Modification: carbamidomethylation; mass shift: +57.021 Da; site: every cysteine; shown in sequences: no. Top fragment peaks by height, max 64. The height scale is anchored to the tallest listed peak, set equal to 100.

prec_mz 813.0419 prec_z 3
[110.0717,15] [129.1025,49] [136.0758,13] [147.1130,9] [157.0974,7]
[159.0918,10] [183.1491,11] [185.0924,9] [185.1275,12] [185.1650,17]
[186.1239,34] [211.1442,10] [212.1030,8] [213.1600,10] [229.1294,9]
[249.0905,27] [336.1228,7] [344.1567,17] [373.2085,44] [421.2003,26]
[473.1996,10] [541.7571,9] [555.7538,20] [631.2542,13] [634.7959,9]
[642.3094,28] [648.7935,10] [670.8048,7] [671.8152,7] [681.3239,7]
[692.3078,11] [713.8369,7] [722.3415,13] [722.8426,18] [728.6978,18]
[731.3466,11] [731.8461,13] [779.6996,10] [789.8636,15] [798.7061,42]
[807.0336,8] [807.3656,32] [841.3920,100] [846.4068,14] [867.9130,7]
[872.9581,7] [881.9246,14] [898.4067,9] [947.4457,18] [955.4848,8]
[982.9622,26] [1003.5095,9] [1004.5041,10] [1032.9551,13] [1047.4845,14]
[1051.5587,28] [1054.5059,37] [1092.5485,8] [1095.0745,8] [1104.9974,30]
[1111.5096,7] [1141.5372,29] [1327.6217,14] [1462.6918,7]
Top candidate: [Carbamyl]-GKDEAMAIGGHWSPSLDGPDPEK [near certain, 99%]
PTMs: carbamylation on the N-terminus
Molecular formula: C104H157N29O37S
Calculated monoisotopic mass: 2436.1016 Da
Share of listed intensity explained: 63%
Backbone bonds with an ion: 14 of 22
Organism: Homo sapiens
Neutral mass: 2436.104 Da
Order taken from the database: G9-H11, P14-D17, G18-D20, P21-E22
Explained peaks:
mz,ion
110.0717,imm(H)
129.1025,y1-H2O
147.1130,y1
157.0974,internal-SP-CO
159.0918,imm(W)
185.0924,internal-SP
185.1275,internal-AI
212.1030,b2-NH3
229.1294,b2
344.1567,b3
373.2085,y3
421.2003,b8-H2O^2
473.1996,b4
555.7538,b11^2
642.3094,y6
648.7935,b12^2
692.3078,b13^2
779.6996,y22^3
789.8636,y15^2
807.0336,precursor-H2O^3
807.3656,precursor-NH3^3
841.3920,b8-H2O
846.4068,y16^2
881.9246,y17^2
898.4067,b17^2
947.4457,y18^2
982.9622,y19^2
1032.9551,b20^2
1047.4845,y20^2
1054.5059,y10
1104.9974,y21^2
1141.5372,y11
1327.6217,y12

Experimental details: Sample source (organism): Homo sapiens. Experimental condition: material: cells; strain: 143B.TK- and its rho0 derivative (mixed); method: SILAC labelling, Q Exactive; silac mix: rho0 cells versus parental 143B.TK- cells. The peptides come from proteins digested with trypsin. Fragment ions were generated by HCD.